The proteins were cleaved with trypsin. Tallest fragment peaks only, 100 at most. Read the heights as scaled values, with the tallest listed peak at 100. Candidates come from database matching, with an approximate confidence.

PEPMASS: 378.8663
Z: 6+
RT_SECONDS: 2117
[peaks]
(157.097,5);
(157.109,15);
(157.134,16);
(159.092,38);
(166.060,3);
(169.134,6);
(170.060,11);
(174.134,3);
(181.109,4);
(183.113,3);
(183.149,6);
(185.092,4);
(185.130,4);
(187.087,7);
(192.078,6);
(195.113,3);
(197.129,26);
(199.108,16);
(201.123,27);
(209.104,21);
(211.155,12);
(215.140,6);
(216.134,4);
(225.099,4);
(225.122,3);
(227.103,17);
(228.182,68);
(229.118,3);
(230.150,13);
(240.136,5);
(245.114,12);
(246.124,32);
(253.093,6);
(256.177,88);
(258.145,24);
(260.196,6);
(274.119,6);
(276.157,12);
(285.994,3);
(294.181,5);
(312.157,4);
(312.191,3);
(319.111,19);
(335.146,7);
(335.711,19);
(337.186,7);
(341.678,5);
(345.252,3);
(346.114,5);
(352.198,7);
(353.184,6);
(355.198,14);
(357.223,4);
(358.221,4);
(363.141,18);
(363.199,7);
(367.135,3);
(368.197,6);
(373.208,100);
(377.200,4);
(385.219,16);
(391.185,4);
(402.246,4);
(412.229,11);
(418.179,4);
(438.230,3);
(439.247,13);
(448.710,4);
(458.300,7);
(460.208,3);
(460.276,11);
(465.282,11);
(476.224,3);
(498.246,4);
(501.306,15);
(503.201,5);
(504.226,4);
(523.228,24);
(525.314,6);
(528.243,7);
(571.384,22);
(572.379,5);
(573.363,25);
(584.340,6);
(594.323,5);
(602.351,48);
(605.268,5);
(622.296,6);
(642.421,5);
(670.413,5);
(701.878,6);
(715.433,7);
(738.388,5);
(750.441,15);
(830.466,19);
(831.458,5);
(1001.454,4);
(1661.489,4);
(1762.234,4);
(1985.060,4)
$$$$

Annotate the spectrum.
y3+ (373.208) | b2+ (256.177) | a2+ (228.182) | y5+ (602.351) | Imm-W (159.092) | int(SW-CO) (246.124) | int(VE-CO) (201.123) | int(IT-H2O) (197.129) | y2-H2O+ (258.145) | int(AH) (209.104) | y7+ (830.466) | int(PE) (227.103) | int(PE-CO) (199.108) | b3+ (385.219) | y4+ (501.306) | y3-H2O+ (355.198) | y11+++ (439.247) | int(TK) (230.150) | y2+ (276.157) | y6+ (715.433) | b3-NH3+ (368.197) | int(SW) (274.119) | y12++ (701.878) | int(IT) (215.140) | y5-H2O+ (584.340) | y10++ (594.323) | int(AH-CO) (181.109) | int(SK) (216.134) | a3+ (357.223) | int(HS) (225.099) | y6++ (358.221) | int(VE) (229.118)

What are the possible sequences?
RVESWAHSKEEVDITKPEK
Match confidence: almost certain

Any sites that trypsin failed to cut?
The missed-cleavage count is 2, with no cut after R1 and K9.

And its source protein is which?
Fumarate reductase iron-sulfur subunit (frdB, Q9ZMP1, Helicobacter pylori), residues 120 to 138.

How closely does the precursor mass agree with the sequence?
Using the theoretical m/z of 378.8664, one obtains an error of -0.2 ppm.